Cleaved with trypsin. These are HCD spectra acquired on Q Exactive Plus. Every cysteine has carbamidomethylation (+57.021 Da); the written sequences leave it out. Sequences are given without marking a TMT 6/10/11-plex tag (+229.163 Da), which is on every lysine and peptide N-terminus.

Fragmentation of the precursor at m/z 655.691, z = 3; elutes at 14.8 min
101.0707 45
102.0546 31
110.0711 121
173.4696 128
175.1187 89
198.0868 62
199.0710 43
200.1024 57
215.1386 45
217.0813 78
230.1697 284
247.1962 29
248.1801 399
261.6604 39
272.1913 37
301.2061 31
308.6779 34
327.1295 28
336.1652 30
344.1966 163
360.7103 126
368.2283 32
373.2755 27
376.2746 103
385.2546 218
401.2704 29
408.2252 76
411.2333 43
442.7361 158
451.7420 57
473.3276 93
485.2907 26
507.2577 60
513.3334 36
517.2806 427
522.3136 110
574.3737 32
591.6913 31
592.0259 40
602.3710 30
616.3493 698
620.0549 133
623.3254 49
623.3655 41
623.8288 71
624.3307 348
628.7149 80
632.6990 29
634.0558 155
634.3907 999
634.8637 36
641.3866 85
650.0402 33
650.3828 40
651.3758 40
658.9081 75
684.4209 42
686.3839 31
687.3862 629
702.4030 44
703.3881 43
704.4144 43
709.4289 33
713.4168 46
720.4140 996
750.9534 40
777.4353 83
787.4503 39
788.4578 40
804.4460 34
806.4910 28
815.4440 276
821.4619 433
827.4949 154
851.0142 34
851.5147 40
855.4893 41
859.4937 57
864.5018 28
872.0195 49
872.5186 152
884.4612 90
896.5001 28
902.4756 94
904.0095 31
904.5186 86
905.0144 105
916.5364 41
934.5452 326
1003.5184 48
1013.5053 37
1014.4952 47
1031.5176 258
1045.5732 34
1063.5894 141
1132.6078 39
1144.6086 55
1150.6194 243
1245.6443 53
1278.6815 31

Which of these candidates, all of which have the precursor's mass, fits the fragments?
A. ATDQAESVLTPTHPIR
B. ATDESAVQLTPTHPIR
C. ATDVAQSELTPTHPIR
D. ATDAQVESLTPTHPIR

Selected: C, ATDVAQSELTPTHPIR.

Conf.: almost certain
Ions assigned:
  101.0707 immonium Q
  102.0546 immonium E
  110.0711 immonium H
  175.1187 y1
  199.0710 int(TD-H2O)
  200.1024 int(AQ)
  215.1386 int(LT)
  217.0813 int(TD)
  230.1697 tag ion
  261.6604 y4++
  301.2061 b1
  336.1652 int(PTH)
  360.7103 y6++
  368.2283 y3-NH3
  385.2546 y3
  411.2333 y7++
  517.2806 b3
  522.3136 y4
  616.3493 b4
  623.3655 y5
  687.3862 b5
  702.4030 y6-H2O
  703.3881 y6-NH3
  720.4140 y6
  787.4503 a6
  788.4578 a6 isotope
  815.4440 b6
  821.4619 y7
  884.4612 b7-H2O
  902.4756 b7
  916.5364 y8-H2O
  934.5452 y8
  1003.5184 a8
  1013.5053 b8-H2O
  1014.4952 b8-NH3
  1031.5176 b8
  1045.5732 y9-H2O
  1063.5894 y9
  1132.6078 y10-H2O
  1144.6086 b9
  1150.6194 y10
  1245.6443 b10
  1278.6815 y11